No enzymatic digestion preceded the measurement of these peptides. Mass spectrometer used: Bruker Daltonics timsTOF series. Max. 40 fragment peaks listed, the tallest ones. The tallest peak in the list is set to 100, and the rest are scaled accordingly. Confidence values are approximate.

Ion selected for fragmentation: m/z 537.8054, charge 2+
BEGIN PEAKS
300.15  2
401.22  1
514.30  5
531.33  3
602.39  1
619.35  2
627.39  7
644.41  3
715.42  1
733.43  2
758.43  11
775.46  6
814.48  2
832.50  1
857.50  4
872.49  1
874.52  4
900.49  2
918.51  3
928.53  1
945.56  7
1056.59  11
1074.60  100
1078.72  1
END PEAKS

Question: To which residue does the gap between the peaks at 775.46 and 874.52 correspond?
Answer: The interval measures 99.06 and matches valine (V), residue mass 99.07.

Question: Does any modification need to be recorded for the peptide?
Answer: No modification to report.

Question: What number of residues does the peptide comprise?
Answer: The peptide is 9 residues long.

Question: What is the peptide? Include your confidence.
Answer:
- EAVMILRSR	0.99

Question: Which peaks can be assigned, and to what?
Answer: 300.15 (b3), 401.22 (y3-NH3), 514.30 (y4-NH3), 531.33 (y4), 627.39 (y5-NH3), 644.41 (y5), 758.43 (y6-NH3), 775.46 (y6), 857.50 (y7-NH3), 872.49 (a8), 874.52 (y7), 900.49 (b8), 928.53 (y8-NH3), 945.56 (y8), 1074.60 (prec)